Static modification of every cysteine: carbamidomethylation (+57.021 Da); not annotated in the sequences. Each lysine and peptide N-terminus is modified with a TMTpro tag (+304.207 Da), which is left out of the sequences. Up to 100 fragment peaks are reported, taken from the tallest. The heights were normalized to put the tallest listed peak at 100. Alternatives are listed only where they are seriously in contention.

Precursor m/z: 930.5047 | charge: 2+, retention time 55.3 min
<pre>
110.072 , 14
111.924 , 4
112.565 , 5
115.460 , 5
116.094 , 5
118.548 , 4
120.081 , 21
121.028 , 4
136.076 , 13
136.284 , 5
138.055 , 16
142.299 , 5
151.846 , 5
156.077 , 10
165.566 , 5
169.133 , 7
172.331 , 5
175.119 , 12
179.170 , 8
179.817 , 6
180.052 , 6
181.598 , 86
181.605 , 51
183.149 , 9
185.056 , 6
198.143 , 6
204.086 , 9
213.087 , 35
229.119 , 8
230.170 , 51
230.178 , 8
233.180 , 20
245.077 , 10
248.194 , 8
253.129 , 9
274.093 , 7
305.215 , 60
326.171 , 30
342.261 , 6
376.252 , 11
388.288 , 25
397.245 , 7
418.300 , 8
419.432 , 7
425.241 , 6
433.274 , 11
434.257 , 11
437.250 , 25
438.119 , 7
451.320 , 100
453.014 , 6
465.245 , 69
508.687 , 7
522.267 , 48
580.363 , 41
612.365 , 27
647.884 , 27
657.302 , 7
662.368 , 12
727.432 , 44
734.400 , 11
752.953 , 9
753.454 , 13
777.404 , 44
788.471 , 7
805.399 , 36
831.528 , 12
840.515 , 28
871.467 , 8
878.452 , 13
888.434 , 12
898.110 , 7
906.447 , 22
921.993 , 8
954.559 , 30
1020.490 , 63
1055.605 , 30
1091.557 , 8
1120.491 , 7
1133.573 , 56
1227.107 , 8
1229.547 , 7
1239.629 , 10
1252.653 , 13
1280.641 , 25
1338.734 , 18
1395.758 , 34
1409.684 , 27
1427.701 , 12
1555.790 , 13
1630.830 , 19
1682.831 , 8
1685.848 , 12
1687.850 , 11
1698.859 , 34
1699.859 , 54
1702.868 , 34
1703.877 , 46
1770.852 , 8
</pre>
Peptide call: CGPWTNLFEK - confident, 99%
Mods: only the fixed ones
Calculated monoisotopic mass: 1858.9897 Da
Precursor mass error: +2.8 ppm
Backbone bonds with an ion: 8 of 9
Observed mass: 1858.995 Da
Peaks accounted for: 120.081 (F immonium); 305.215 (whole tag); 437.250 (a1); 451.320 (y1); 465.245 (b1); 522.267 (b2); 580.363 (y2); 727.432 (y3); 777.404 (a4); 805.399 (b4); 840.515 (y4); 878.452 (a5); 888.434 (b5-H2O); 906.447 (b5); 921.993 (prec-NH3++); 954.559 (y5); 1020.490 (b6); 1055.605 (y6); 1133.573 (b7); 1252.653 (a8); 1280.641 (b8); 1338.734 (y8); 1395.758 (y9); 1409.684 (b9)

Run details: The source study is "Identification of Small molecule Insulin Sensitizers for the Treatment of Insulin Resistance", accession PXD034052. The sample analysed here came from Mus musculus. The sample: multiplex: pooled TMTpro-16plex channels of mixed experimental conditions. The enzyme used for digestion was trypsin. Acquisition: HCD on Orbitrap Eclipse.